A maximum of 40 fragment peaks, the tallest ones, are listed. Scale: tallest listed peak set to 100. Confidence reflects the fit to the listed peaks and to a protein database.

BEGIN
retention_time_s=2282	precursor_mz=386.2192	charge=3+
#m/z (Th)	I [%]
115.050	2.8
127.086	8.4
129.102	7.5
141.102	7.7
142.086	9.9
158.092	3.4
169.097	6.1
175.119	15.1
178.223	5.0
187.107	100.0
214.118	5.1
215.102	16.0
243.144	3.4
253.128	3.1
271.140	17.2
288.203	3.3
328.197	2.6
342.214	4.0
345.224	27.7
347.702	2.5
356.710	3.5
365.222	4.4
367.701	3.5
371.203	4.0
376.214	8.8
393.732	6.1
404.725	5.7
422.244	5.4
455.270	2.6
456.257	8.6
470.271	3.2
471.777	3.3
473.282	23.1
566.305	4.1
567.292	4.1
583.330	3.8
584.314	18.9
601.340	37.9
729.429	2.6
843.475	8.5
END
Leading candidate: DVVK(+114.04)QQGLR [firm]
Mods: a diglycine remnant of ubiquitin on K4 | Theoretical neutral mass: 1155.6360 Da | Explained intensity: 70% | Bond coverage: 7 of 8 | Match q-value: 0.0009 | Protein: E3 ubiquitin-protein ligase RNF213 (RNF213, Q63HN8) | Protein positions: 4309-4317 | Organism: Homo sapiens
Fragment annotation:
158.092 → y1-NH3+
175.119 → y1+
187.107 → a2+
215.102 → b2+
288.203 → y2+
328.197 → y3-NH3+
342.214 → internal-VK(+114.04)
345.224 → y3+
371.203 → internal-K(+114.04)Q
422.244 → y6++
455.270 → y4-H2O+
456.257 → y4-NH3+
470.271 → internal-VK(+114.04)Q
471.777 → y7++
473.282 → y4+
584.314 → y5-NH3+
601.340 → y5+
843.475 → y6+

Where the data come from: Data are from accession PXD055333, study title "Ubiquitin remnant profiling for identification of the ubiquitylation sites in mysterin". Species of origin: Homo sapiens. Cleavage enzyme: trypsin. The peptide ions were fragmented by HCD; the mass spectrometer was Orbitrap Fusion Lumos.